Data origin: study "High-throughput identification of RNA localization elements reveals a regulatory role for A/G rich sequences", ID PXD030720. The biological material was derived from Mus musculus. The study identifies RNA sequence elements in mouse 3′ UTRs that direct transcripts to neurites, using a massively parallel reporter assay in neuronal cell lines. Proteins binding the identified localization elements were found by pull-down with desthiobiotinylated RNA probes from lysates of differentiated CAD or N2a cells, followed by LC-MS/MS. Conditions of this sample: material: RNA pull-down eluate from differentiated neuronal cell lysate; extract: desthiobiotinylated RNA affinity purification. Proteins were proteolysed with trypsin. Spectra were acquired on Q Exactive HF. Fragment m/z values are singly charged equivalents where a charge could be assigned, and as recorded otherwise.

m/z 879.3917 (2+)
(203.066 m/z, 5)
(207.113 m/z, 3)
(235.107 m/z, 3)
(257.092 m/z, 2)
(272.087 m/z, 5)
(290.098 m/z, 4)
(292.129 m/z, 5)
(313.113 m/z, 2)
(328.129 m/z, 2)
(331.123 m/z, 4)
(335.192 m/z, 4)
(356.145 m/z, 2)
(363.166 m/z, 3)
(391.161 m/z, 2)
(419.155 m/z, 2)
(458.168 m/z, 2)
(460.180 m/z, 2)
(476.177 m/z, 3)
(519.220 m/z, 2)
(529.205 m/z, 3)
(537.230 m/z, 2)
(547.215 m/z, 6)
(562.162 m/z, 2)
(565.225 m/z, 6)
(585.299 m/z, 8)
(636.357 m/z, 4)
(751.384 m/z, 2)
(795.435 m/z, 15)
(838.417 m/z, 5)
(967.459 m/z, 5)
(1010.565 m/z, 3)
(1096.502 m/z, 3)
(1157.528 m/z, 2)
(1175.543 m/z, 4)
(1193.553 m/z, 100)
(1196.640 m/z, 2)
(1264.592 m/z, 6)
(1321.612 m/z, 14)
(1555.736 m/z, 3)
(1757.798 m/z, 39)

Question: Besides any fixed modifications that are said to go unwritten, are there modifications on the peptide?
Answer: Modifications to report: none.

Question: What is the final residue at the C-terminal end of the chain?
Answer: Lysine [K].

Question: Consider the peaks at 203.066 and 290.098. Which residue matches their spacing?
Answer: The distance between the peaks is 87.032, which fits the residue mass of serine (S), 87.032.

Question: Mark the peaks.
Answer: y3 +STK at 335.192, y6 +STL at 636.357, y7 +D at 751.384, y8 +S at 838.417, y9 +E at 967.459, y10 +E at 1096.502, y11 +P at 1193.553, y12 +A at 1264.592, y13 +G at 1321.612, b2 +SD at 203.066, b3 +S at 290.098, b6 +FGA at 565.225, y11-H2O at 1175.543, b3-H2O at 272.087, b4-H2O at 419.155, b5-H2O at 476.177, b6-H2O at 547.215, a6 at 537.230, int(SF-CO) at 207.113, int(SF) at 235.107, int(SFG) at 292.129, int(PEE) at 356.145, int(SFGA) at 363.166

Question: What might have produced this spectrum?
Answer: SDSFGAPEESDSTLSTK (firm, 99%)

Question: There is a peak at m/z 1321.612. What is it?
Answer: m/z 1321.612: y13, the last 13 residues (GAPEESDSTLSTK), charge 1+.

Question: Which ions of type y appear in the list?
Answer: y3, y6, y7, y8, y9, y10, y11, y12 and y13.

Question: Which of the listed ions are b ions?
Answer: b2, b3 and b6.

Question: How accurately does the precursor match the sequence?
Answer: Theoretical m/z = 879.3892, thus error = +2.8 ppm.